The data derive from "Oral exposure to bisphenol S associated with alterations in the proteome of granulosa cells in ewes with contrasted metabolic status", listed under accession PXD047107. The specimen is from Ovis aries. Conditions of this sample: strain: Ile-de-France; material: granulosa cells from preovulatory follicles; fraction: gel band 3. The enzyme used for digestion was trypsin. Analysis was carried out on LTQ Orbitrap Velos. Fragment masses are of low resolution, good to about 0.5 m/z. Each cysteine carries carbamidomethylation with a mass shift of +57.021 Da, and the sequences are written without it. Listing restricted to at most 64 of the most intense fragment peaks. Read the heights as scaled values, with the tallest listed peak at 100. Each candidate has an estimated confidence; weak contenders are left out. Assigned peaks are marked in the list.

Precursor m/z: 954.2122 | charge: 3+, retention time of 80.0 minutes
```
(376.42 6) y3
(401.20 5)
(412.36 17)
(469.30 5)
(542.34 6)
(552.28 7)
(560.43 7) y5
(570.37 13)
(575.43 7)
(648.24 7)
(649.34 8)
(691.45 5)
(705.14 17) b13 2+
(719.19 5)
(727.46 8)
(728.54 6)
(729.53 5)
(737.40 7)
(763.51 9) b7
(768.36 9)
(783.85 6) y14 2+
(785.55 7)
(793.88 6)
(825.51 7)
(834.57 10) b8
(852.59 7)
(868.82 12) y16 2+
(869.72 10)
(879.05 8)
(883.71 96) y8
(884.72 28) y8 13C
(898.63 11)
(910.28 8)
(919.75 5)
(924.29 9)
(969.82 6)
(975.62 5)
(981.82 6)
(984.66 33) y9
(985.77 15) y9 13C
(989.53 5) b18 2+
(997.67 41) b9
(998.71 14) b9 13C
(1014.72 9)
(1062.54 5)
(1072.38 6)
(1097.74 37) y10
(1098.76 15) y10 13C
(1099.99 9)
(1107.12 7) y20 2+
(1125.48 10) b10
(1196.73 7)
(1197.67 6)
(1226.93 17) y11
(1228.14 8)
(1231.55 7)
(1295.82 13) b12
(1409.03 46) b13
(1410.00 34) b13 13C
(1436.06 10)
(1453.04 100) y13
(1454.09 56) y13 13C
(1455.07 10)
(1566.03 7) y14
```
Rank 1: VLVAQHDAYKGLLPEELTPLILATQK, 99%
Mods: none; Formula: C132H218N32O38; Calculated monoisotopic mass: 2859.6110 Da; Error: +1.3 ppm; Matched intensity: 69%; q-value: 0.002; Residues the ladder does not order: V1-H6, G11-L12, P14-E15, P19-I21, L22-A23, T24-K26